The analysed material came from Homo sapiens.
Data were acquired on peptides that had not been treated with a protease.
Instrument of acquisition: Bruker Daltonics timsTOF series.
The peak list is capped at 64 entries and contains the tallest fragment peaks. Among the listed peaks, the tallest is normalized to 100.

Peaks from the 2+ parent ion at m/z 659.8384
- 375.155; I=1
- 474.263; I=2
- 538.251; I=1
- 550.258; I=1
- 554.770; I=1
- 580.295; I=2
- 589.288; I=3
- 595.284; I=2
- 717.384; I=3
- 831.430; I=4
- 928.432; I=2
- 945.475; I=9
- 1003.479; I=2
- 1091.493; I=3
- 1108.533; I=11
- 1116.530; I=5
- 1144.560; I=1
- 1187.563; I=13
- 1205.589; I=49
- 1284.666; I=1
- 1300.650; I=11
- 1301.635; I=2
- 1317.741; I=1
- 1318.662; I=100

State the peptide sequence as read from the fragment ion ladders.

The precursor m/z of 659.8384 at charge 2+ translates to a neutral mass of 1317.662 Da.

y ions: C-terminus first, starting mass water plus a proton (19.018):
y 474.263: +455.245 = a stretch of undetermined residues
y 589.288: +115.025 = D
y 717.384: +128.096 = K
y 831.430: +114.046 = N
y 945.475: +114.045 = N
y 1108.533: +163.058 = Y
y 1205.589: +97.056 = P
Difference between MH+ and the last y ion: 113.08 = L/I

b series read N-terminus first; origin at a proton (1.007):
b 1116.530: +1115.523 = a stretch of undetermined residues
b 1187.563: +71.033 = A
Delta (MH+ - H2O - last b): 113.10 = L/I

The complement of y 474.263 lies 271.12 from b 1116.530: maybe D + R; order not shown

That gives LPYNNKD<271.12>AL; these steps do not settle the rest. Read L as L or I.

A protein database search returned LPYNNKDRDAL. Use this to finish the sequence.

Gap 271.12 -> RD (271.128)
The whole peptide comes to 1317.668 Da, against 1317.662 measured.

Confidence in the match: 0.99
What each peak is:
  1318.662 precursor
  1205.589 y_10
  1187.563 b_10
  1108.533 y_9
  945.475 y_8
  1116.530 b_9
  831.430 y_7
  589.288 y_5
  717.384 y_6
  1091.493 y_9-NH3
  474.263 y_4
  928.432 y_8-NH3
  554.770 y_9^2+
  550.258 b_9-NH3^2+